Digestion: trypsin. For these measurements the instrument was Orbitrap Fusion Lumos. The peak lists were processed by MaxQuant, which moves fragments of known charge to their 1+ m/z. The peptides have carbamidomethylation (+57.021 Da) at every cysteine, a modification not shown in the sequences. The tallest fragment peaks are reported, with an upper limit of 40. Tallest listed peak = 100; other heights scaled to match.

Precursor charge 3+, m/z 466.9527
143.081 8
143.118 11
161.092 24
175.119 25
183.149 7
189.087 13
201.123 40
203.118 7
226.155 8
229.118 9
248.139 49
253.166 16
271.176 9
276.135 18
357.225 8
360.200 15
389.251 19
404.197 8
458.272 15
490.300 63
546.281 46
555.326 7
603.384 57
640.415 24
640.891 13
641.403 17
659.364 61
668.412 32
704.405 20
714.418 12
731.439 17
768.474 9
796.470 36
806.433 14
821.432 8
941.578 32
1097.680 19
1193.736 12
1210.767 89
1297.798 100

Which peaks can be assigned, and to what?
161.09 a2; 175.12 y1; 189.09 b2; 201.12 SL internal; 271.18 y2-17; 357.23 SLR internal; 389.25 y3; 458.27 b4; 490.30 y4; 555.33 b5; 603.38 y5; 640.42 a6; 640.89 y11-17^2+; 668.41 b6; 714.42 y6-17; 731.44 y6; 768.47 a7; 796.47 b7; 941.58 y8; 1097.68 y9; 1193.74 y10-17; 1210.77 y10; 1297.80 y11

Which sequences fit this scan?
TSLRPIQITTLR
Match confidence: firm

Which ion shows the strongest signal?
m/z 1297.798 is labelled y11, which refers to the last 11 residues (SLRPIQITTLR), charge 1+.

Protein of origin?
WD repeat-containing protein 76 (Wdr76, A6PWY4), residues 34 to 45.